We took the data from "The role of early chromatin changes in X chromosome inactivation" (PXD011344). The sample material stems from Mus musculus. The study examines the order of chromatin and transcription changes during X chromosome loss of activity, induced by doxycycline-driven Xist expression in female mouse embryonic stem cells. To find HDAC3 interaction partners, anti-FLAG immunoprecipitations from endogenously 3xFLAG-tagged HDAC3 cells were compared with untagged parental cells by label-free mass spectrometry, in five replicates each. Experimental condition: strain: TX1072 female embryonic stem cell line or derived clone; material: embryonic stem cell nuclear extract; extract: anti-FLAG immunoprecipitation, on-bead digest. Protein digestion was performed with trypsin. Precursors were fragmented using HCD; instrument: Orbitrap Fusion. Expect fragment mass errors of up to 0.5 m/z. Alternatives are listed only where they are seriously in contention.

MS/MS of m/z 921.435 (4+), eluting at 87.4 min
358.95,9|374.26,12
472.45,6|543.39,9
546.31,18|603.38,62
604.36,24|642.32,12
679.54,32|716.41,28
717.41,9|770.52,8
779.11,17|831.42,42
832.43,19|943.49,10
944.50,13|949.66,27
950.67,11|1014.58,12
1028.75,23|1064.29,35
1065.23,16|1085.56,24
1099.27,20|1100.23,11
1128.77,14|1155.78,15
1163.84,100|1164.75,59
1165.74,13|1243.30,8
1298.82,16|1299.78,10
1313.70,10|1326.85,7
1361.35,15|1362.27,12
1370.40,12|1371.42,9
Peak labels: 358.95: y8++; 374.26: y4+; 472.45: b8++; 543.39: b10++; 546.31: y6+ or b5+; 603.38: y7+; 604.36: y7+ isotope; 679.54: y15++; 716.41: y8+; 717.41: y8+ isotope; 779.11: b14++; 831.42: y9+; 832.43: y9+ isotope; 943.49: b8+; 944.50: y10+; 949.66: b18++; 1014.58: b9+; 1028.75: y22++; 1064.29: y23++; 1085.56: b10+; 1099.27: b21++; 1128.77: y24++ or y34+++; 1163.84: b22++; 1243.30: y26++; 1313.70: b12+; 1361.35: b27-H2O++; 1370.40: b27++
Proposed peptide: ADLMDRLQAALDNEAGGRPAMEPGN[Deamidated]GSLDLGGDAAGR
Confidence: 0.90
Mods: deamidation on N25
Calculated monoisotopic mass: 3681.7111 Da
Explained intensity: 75%
Backbone bonds with an ion: 15 of 36
Order not shown by the fragments: A1-Q8, N13-E14, G16-R18, P19-M21, P23-S27, G31-D33, A34-R37